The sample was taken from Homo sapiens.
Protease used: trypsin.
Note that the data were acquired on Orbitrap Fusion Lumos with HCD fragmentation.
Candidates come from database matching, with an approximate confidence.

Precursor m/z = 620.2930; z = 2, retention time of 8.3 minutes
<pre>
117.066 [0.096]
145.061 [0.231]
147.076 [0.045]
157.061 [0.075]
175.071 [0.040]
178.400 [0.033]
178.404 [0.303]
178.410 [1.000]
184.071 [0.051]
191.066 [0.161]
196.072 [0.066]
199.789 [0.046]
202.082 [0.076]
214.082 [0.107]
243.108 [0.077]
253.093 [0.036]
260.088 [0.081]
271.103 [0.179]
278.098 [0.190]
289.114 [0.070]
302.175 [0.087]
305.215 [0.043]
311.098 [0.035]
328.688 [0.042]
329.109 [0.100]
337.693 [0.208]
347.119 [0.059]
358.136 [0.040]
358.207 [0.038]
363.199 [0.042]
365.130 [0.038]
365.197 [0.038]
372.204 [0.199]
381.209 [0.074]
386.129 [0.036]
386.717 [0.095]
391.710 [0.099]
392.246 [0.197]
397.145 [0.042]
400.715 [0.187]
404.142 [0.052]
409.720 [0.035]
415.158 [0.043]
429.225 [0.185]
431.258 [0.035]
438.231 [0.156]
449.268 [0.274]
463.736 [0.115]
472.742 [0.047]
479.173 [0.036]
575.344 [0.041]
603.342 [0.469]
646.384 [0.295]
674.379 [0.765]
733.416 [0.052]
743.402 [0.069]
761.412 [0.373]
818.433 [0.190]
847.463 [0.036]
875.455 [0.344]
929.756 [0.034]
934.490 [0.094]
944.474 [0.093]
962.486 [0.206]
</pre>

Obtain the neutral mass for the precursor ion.
1238.571 Da = 2 × (m/z − 1.00728).

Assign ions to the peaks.
- 191.066: y2
- 278.098: y3
- 365.130: y4
- 479.173: y6
- 392.246: b1
- 449.268: b2
- 603.342: b4
- 674.379: b5
- 761.412: b6
- 818.433: b7
- 875.455: b8
- 962.486: b9
- 260.088: y3-H2O
- 347.119: y4-H2O
- 404.142: y5-H2O
- 431.258: b2-H2O
- 743.402: b6-H2O
- 944.474: b9-H2O
- 575.344: a4
- 646.384: a5
- 733.416: a6
- 847.463: a8
- 934.490: a9
- 117.066: SG-CO internal
- 145.061: SG internal
- 147.076: SS-CO internal
- 157.061: SS-H2O internal
- 175.071: SS internal
- 184.071: SGG-H2O internal
- 202.082: SGG internal
- 289.114: SGGS internal
- 305.215: tag ion

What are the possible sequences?
[TMTpro]-SGPGASGGSSGD - near certain, 99%

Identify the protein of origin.
Ephrin-B1 (EFNB1, P98172), residues 218 to 229.

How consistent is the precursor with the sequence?
The calculated m/z equals 620.2923; accordingly, the error equals +1.2 ppm.

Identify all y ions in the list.
y2, y3, y4 and y6.

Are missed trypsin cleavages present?
It has none.